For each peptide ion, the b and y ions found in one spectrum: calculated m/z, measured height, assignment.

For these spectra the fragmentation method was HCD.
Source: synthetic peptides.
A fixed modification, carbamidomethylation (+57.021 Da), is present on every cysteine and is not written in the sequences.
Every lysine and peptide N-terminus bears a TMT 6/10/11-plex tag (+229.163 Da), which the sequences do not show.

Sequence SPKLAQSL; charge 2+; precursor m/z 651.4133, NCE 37
132.102,0.040 (y1)
219.134,0.070 (y2)
317.202,0.700 (b1)
347.193,0.020 (y3)
442.802,0.390 (b4++)
478.321,0.680 (b5++)
493.316,0.020 (y7++)
542.350,1.000 (b6++)
585.866,0.420 (b7++)
771.513,0.060 (b3)
884.597,0.050 (b4)
888.572,0.030 (y6)
955.634,0.070 (b5)
985.624,0.460 (y7)
1083.693,0.010 (b6)

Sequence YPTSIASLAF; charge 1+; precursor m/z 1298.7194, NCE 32
237.123,0.010 (y2)
393.234,1.000 (b1)
490.286,0.070 (b2)
591.334,0.210 (b3)
678.366,0.690 (b4)
791.450,0.650 (b5)
862.487,0.670 (b6)
906.493,0.100 (y9)
949.519,0.770 (b7)
1062.603,0.400 (b8)
1133.640,0.390 (b9)

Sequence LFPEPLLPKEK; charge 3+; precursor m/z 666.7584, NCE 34
343.254,0.533 (b1)
376.276,0.133 (y1)
480.318,1.000 (y4++)
490.323,0.667 (b2)
536.860,0.333 (y5++)
641.929,0.933 (y7++)
716.418,0.533 (b4)
754.976,0.800 (y9++)
812.000,0.067 (b10++)
828.510,0.333 (y10++)
926.555,0.200 (b6)
959.629,0.400 (y4)
1039.639,0.133 (b7)

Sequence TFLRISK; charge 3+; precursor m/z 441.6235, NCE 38
232.158,0.020 (y2++)
288.700,0.010 (y3++)
331.218,0.220 (b1)
366.750,0.020 (y4++)
374.239,0.320 (b4++)
376.276,0.370 (y1)
423.292,0.090 (y5++)
430.781,0.030 (b5++)
463.308,1.000 (y2)
474.297,0.100 (b6++)
478.286,0.750 (b2)
496.826,0.120 (y6++)
576.392,0.500 (y3)
591.370,0.280 (b3)
947.588,0.010 (b6)

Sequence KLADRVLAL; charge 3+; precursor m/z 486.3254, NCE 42
132.102,0.367 (y1)
203.139,0.283 (y2)
294.218,0.233 (b1++)
350.760,0.183 (b2++)
386.278,0.283 (b3++)
435.774,0.067 (y8++)
443.792,1.000 (b4++)
521.842,0.067 (b5++)
571.393,0.400 (y5)
587.428,0.033 (b1)
627.919,0.033 (b7++)
686.420,0.050 (y6)
757.457,0.167 (y7)
870.541,0.150 (y8)
886.576,0.033 (b4)

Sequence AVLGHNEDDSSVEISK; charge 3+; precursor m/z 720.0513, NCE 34
232.158,0.010 (y2++)
301.207,0.070 (b1)
354.224,0.340 (b5++)
376.276,0.300 (y1)
400.276,0.150 (b2)
411.245,0.550 (b6++)
463.308,1.000 (y2)
475.766,0.440 (b7++)
513.360,0.160 (b3)
533.280,0.440 (b8++)
570.381,0.430 (b4)
576.392,0.610 (y3)
590.793,0.750 (b9++)
634.309,0.290 (b10++)
669.335,0.320 (y10++)
677.825,0.190 (b11++)
705.434,0.740 (y4)
707.440,0.220 (b5)
727.360,0.050 (b12++)
791.881,0.170 (b13++)
804.503,0.220 (y5)
821.483,0.030 (b6)
848.423,0.020 (b14++)
891.535,0.140 (y6)
950.526,0.010 (b7)
978.567,0.110 (y7)
1065.553,0.010 (b8)
1093.594,0.050 (y8)
1180.580,0.020 (b9)
1208.621,0.060 (y9)
1337.663,0.030 (y10)
1451.706,0.010 (y11)

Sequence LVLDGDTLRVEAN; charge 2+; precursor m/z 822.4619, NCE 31
133.061,0.048 (y1)
204.098,0.048 (y2)
343.254,0.810 (b1)
442.323,0.643 (b2)
555.407,0.238 (b3)
588.310,0.024 (y5)
606.861,0.286 (b9++)
656.395,0.095 (b10++)
670.434,1.000 (b4)
701.394,0.048 (y6)
720.917,0.548 (b11++)
727.455,0.048 (b5)
756.435,0.310 (b12++)
802.442,0.643 (y7)
842.482,0.595 (b6)
943.530,0.095 (b7)
974.490,0.524 (y9)
1056.614,0.048 (b8)
1089.517,0.119 (y10)
1202.601,0.167 (y11)
1301.670,0.143 (y12)